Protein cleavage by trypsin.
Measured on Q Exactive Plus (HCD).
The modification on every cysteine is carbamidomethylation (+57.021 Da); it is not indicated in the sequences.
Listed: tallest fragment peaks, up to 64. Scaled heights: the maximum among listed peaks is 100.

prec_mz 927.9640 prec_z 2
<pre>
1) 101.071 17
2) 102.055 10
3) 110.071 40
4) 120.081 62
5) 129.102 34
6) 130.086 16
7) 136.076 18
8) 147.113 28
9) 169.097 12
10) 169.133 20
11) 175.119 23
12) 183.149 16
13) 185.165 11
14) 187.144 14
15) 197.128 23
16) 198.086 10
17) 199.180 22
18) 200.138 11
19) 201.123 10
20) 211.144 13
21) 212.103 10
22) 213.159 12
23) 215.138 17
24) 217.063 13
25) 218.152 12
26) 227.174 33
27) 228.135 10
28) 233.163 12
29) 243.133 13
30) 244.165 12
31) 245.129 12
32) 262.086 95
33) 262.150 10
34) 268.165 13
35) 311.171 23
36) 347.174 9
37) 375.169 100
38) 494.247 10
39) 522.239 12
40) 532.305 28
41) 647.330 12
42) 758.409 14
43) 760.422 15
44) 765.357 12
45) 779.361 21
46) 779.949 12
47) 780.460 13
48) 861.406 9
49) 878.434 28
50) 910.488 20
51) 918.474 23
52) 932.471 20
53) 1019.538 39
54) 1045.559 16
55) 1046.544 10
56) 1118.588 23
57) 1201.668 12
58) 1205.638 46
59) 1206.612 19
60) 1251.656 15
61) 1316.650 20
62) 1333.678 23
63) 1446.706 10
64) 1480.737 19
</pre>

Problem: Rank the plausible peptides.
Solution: M[Oxidation]NLFQSVTSALDNSLAK - 0.99

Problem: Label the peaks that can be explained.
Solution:
ion	m/z
imm Q	101.071
imm F	120.081
y1-H2O	129.102
y1-NH3	130.086
y1	147.113
b2-CH4SO	198.086
y2-H2O	200.138
y2-NH3	201.123
y2	218.152
internal-NL	228.135
b2	262.086
b3-CH4SO	311.171
a3	347.174
b3	375.169
b4	522.239
y5	532.305
y6	647.330
y7	760.422
y9	918.474
y10	1019.538
y11	1118.588
y12	1205.638
y13-NH3	1316.650
y13	1333.678
y14	1480.737